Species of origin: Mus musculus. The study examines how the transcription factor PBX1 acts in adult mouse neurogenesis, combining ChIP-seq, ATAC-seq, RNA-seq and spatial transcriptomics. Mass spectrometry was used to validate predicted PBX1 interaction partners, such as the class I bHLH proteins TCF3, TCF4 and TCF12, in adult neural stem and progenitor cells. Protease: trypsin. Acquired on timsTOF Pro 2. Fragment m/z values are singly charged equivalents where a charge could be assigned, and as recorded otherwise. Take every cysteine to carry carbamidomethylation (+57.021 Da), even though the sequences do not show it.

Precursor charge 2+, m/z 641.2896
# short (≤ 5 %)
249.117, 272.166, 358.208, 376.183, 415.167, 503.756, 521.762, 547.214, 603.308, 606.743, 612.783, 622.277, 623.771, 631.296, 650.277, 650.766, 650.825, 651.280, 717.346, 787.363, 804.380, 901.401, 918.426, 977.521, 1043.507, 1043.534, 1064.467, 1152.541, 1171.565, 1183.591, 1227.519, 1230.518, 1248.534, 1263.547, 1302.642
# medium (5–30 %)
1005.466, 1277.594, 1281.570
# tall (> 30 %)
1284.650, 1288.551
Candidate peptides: {"EFSNSNNLDNK": "90%"}
PTMs: none | Calculated monoisotopic mass: 1280.5633 Da | Precursor mass error: +1.0 ppm | Share of listed intensity explained: 17% | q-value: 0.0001 | Measured neutral mass: 1280.565 Da | Residues the ladder does not order: N7-L8, D9-K11
Identified fragments: 376.18: y3+, 603.31: y5+, 717.35: y6+, 804.38: y7+, 918.43: y8+, 1005.47: y9+, 1152.54: y10+, 787.36: y7-NH3+, 901.40: y8-NH3+, 547.21: b5-H2O+, 1281.57: precursor+